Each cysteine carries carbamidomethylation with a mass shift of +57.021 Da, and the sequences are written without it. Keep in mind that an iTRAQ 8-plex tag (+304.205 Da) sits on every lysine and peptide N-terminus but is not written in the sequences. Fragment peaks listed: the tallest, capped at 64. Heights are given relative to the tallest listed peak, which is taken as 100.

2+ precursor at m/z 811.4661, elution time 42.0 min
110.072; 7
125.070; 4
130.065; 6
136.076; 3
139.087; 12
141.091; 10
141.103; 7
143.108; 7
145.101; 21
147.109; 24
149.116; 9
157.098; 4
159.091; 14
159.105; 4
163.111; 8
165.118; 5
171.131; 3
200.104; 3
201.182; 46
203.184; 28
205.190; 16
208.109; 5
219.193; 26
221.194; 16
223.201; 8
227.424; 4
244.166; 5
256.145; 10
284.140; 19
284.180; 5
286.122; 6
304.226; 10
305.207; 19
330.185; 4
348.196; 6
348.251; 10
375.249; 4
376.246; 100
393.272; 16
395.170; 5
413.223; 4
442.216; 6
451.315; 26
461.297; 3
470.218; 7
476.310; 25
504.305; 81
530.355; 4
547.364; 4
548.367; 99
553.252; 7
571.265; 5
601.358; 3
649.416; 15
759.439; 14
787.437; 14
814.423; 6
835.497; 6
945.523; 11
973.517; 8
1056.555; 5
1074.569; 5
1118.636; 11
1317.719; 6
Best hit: AQPWWTPK
Est. probability: 0.99
Runners-up: none
Mods: only the fixed ones
Formula: C64[13C]14H116N18[15N]2O17
Theoretical neutral mass: 1620.9238 Da
Precursor error: -3.8 ppm
Cleavages seen: 7 of 7
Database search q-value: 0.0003
Source protein: Aspartyl/asparaginyl beta-hydroxylase (ASPH, A0A452GAT4)
Position in protein: 566-573
Protein's organism: Capra hircus
Precursor neutral mass: 1620.918 Da
Fragment matches:
159.09	Imm-W
256.15	internal-PW-CO
284.14	internal-PW
348.25	a1
376.25	b1
451.32	y1
470.22	internal-PWW
476.31	a2
504.31	b2
530.36	y2-H2O
548.37	y2
571.27	internal-PWWT
601.36	b3
649.42	y3
759.44	a4
787.44	b4
835.50	y4
945.52	a5
973.52	b5
1056.56	b6-H2O
1074.57	b6
1118.64	y6

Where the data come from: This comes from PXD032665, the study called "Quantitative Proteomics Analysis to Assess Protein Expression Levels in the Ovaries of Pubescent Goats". The biological material was derived from Capra hircus. Sample details: strain: Anhui white goat; material: ovary; itraq mix: prepubertal and pubertal ovaries. Enzyme: trypsin. The instrument in this experiment was Q Exactive HF.